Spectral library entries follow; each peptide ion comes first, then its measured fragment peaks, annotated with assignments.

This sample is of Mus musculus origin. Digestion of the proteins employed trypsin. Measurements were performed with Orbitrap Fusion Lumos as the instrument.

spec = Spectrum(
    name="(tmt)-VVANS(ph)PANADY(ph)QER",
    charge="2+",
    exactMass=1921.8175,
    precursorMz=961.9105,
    data=[
    (102.0546, 60, "E immonium"),
    (112.0867, 50, "R-NH3 immonium"),
    (116.0706, 40),
    (138.0549, 43),
    (158.0919, 100, "y1-NH3"),
    (173.1488, 51),
    (175.1184, 677, "y1"),
    (176.1594, 34),
    (178.3230, 702),
    (188.1591, 46),
    (195.9158, 30),
    (204.0861, 46),
    (205.8264, 32),
    (213.0870, 34),
    (221.0939, 36),
    (227.1020, 48),
    (230.1696, 767, "tag ion"),
    (232.1397, 119),
    (241.0814, 62),
    (245.0764, 32),
    (247.1963, 76),
    (248.1804, 45),
    (258.1077, 41, "int QE"),
    (261.2618, 30),
    (269.1238, 66),
    (269.2145, 35),
    (270.1081, 33),
    (273.2122, 56),
    (284.1258, 66),
    (286.1504, 195, "y2-H2O"),
    (287.1345, 61, "y2-NH3"),
    (287.1712, 32),
    (301.2433, 440, "a1"),
    (304.1611, 888, "y2"),
    (312.1185, 66),
    (329.2382, 774, "b1"),
    (352.1610, 45),
    (353.7978, 36),
    (354.1762, 33, "int PANA"),
    (355.2950, 30),
    (376.2750, 190),
    (389.3244, 34),
    (397.1813, 65),
    (399.1516, 54),
    (400.3110, 116, "a2"),
    (414.2083, 114, "y3-H2O"),
    (415.1926, 178, "y3-NH3"),
    (428.3061, 702, "b2"),
    (432.2192, 400, "y3"),
    (446.1662, 33),
    (447.3124, 37),
    (463.3077, 42),
    (471.3476, 57, "a3"),
    (499.3432, 550, "b3"),
    (529.6656, 33),
    (585.3900, 46, "a4"),
    (595.2820, 86),
    (613.3860, 395, "b4"),
    (640.2024, 41),
    (664.3976, 35),
    (675.2404, 62),
    (682.4077, 999, "b5-H3PO4"),
    (700.4187, 121),
    (751.4659, 48),
    (772.2538, 65),
    (773.2386, 40),
    (779.4600, 137, "b6-H3PO4"),
    (781.3463, 134),
    (790.2651, 147),
    (822.5033, 60),
    (826.3672, 68),
    (843.2926, 67),
    (844.2783, 37, "y6-NH3"),
    (850.4966, 127, "b7-H3PO4"),
    (854.3638, 58),
    (861.3024, 237),
    (868.5082, 69),
    (872.9441, 116),
    (878.3644, 38),
    (881.9432, 51),
    (895.3891, 50),
    (920.4818, 41),
    (923.2823, 67),
    (924.2656, 48),
    (936.5447, 38),
    (940.3104, 47),
    (941.2927, 82),
    (957.3366, 80, "y7-H2O"),
    (958.3184, 99),
    (964.5399, 159, "b8-H3PO4"),
    (975.3460, 173, "y7"),
    (982.5533, 53),
    (994.5468, 41),
    (1062.5165, 68, "b8"),
    (1063.4772, 123),
    (1126.4100, 152, "y9-NH3"),
    (1133.5695, 43),
    (1143.4333, 264),
    (1150.6021, 84, "b10-H3PO4"),
    (1388.4695, 41)
]
)
How sure: 0.99